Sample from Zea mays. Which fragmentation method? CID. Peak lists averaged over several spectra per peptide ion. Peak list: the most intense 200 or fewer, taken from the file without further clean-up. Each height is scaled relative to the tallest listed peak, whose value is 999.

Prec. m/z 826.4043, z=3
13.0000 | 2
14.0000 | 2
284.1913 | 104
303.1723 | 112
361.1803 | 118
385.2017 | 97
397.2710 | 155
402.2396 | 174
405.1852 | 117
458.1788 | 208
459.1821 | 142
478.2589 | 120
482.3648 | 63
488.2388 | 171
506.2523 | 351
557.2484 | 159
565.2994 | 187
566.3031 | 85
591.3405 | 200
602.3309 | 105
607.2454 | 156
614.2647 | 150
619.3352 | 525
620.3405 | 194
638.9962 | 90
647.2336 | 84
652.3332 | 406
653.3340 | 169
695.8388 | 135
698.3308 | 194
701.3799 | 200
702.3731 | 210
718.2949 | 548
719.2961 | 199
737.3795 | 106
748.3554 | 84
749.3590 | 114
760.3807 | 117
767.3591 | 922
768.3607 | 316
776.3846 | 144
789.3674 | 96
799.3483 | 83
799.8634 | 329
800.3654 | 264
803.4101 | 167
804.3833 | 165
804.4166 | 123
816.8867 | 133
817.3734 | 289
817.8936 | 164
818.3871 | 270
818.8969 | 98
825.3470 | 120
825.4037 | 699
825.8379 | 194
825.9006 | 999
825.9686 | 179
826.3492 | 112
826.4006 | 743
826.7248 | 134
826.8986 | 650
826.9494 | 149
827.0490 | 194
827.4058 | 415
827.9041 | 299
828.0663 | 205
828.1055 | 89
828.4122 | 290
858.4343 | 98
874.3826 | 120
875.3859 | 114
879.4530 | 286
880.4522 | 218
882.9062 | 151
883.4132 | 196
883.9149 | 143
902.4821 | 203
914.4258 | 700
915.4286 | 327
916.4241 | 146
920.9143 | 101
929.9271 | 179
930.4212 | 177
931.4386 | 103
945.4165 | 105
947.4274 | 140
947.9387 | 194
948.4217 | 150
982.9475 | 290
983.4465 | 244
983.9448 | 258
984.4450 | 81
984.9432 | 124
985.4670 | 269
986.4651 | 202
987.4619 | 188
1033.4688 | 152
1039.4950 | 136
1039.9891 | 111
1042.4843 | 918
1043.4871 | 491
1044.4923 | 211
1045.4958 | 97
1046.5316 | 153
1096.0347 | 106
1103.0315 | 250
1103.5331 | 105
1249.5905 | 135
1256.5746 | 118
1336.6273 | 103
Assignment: YAGTLLPYPSSADVGAFDSYVGAR - very high
Modifications: none | Formula: C113H165N27O36 | Share of listed intensity explained: 45%
Peak annotations: 303.17 [y3], 402.24 [y4], 458.18 [int(PSSAD)], 478.26 [a5], 488.24 [b5-H2O], 506.25 [b5], 557.25 [int(PSSADV)], 565.30 [y5], 566.30 [y5 M+1], 591.34 [a6], 619.34 [b6], 620.34 [b6 M+1], 652.33 [y6], 653.33 [y6 M+1], 748.36 [y22³⁺], 749.36 [y7-H2O], 767.36 [y7], 768.36 [y7 M+1], 799.86 [y16²⁺], 800.37 [y16²⁺ M+1], 826.40 [precursor³⁺], 826.72 [precursor³⁺ M+1], 827.05 [precursor³⁺ M+2], 879.45 [b8], 880.45 [b8 M+1], 914.43 [y8], 915.43 [y8 M+1], 916.42 [y8 M+2], 920.91 [y18-H2O²⁺], 929.93 [y18²⁺], 930.42 [y18²⁺ M+1], 985.47 [y9], 986.47 [y9 M+1], 987.46 [y9 M+2], 1042.48 [y10], 1043.49 [y10 M+1], 1044.49 [y10 M+2], 1045.50 [y10 M+3], 1256.57 [y12], 1336.63 [b13]